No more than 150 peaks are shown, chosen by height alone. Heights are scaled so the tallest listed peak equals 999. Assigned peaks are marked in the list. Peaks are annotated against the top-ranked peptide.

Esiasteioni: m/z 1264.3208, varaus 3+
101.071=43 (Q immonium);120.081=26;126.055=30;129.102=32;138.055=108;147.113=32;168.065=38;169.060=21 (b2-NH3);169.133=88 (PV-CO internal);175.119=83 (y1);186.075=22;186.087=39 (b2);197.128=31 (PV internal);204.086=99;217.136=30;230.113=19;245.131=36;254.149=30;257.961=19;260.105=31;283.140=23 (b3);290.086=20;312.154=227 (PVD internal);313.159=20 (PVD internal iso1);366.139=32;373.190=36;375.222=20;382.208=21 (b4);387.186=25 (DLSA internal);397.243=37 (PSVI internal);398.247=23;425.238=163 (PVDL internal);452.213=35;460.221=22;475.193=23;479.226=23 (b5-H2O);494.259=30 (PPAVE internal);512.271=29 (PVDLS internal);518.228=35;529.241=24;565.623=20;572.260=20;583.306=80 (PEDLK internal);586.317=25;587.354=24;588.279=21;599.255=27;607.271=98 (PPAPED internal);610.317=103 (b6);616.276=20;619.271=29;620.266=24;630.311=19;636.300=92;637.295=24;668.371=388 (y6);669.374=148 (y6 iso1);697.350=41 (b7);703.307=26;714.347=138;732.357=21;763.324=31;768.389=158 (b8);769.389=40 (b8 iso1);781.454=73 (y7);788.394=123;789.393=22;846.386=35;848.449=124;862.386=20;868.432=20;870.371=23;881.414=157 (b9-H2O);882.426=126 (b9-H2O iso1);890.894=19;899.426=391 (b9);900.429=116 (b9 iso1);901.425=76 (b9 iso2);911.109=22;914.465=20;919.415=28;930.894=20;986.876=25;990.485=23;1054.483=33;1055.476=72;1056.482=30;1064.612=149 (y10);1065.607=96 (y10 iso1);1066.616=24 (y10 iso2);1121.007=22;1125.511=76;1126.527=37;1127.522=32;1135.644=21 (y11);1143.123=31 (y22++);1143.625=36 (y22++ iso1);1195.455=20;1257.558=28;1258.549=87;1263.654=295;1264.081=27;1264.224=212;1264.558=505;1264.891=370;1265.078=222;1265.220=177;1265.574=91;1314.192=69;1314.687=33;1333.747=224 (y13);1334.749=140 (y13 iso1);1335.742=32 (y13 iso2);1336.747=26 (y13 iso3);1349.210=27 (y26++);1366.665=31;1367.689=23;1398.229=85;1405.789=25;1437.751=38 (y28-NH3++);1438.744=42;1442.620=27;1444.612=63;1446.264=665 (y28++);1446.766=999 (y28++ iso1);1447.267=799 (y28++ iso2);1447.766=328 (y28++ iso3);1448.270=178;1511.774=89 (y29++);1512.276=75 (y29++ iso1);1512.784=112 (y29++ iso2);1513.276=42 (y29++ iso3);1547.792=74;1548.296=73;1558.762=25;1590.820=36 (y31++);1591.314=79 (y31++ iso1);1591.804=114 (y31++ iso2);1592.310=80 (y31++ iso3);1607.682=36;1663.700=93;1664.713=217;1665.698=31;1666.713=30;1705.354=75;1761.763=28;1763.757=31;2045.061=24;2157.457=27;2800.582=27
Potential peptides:
  GQPVDLSAMPPAPEDLKPQQASQAPTAPSVIPPAVER with an M+1 precursor	highly likely
PTMs: none
Molecular formula: C166H269N45O54S
Calculated monoisotopic mass: 3788.9407 Da
Share of listed intensity explained: 56%
Backbone bonds with an ion: 15 of 36
Protein match: Coiled-coil and C2 domain-containing protein 1B (CC2D1B, Q5T0F9)
Location: 326-362
Species: Homo sapiens

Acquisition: The sample was taken from Homo sapiens. Sample conditions: method: strong cation exchange fractionation; extract: strong cation exchange peptide fraction; fraction: SCX fraction 3. Proteins were proteolysed with trypsin. Frag. method: HCD.